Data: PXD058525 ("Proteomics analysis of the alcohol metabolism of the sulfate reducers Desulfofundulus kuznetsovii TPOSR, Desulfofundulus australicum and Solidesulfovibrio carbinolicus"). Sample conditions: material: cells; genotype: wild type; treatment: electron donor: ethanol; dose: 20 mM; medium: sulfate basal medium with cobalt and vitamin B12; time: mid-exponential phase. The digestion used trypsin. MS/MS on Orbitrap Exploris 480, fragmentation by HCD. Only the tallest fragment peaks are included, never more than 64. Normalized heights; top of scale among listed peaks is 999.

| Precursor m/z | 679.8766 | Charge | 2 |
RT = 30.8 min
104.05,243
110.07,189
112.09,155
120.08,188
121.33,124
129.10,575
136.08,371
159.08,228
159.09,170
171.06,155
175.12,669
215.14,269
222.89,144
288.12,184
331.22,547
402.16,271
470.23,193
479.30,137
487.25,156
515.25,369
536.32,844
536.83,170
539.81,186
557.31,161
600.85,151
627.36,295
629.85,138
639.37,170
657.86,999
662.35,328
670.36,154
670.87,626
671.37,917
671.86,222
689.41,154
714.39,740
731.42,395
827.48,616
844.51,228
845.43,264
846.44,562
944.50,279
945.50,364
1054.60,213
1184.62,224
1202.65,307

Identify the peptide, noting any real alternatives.
#1 TGENLLSALERR (confidence 99%)

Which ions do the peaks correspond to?
imm. R-NH3: 112.09
b2: 159.08
y1: 175.12
b3: 288.12
y2: 331.22
b4: 402.16
y8(2+): 479.30
a5: 487.25
b5: 515.25
y9(2+): 536.32
y10(2+): 600.85
y5-NH3: 627.36
precursor-H2O(2+): 670.87
precursor-NH3(2+): 671.37
y6-NH3: 714.39
y6: 731.42
y7-NH3: 827.48
y7: 844.51
y9-NH3: 1054.60
b11: 1184.62